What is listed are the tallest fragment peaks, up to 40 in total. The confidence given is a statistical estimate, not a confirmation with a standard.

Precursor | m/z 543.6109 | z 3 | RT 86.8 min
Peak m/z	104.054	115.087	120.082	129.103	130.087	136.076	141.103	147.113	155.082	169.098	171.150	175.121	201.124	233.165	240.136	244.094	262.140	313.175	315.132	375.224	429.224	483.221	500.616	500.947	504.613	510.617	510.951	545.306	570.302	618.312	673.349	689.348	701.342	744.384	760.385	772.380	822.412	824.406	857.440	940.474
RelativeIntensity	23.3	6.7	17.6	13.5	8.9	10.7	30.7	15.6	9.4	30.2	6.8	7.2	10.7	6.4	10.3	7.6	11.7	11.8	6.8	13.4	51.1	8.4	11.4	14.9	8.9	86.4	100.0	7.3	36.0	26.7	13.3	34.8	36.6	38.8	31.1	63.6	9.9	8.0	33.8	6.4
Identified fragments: 147.113 y1, 262.140 y2, 375.224 y3, 618.312 y6, 689.348 y7, 760.385 y8, 857.440 y9, 429.224 y9++, 570.302 b5, 701.342 b6, 772.380 b7, 940.474 b9, 129.103 y1-H2O, 130.087 y1-NH3, 673.349 a6, 744.384 a7, 141.103 internal AP-CO, 169.098 internal AP, 240.136 internal APA, 244.094 internal GAD, 315.132 internal AGAD, 483.221 internal PAAGAD, 104.054 immonium M
Sequence: DRLQGMAPAAGADLDK
Assignment confidence: 99%
Mods: none
Chemical formula: C67H113N21O24S
Precursor mass error: +7.4 ppm
Share of listed intensity explained: 62%
Bonds covered: 9 of 15

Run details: This sample is of Homo sapiens origin. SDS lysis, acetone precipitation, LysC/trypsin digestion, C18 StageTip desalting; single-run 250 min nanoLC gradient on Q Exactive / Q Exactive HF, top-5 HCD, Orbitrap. enzyme=trypsin. The method of fragmentation was HCD.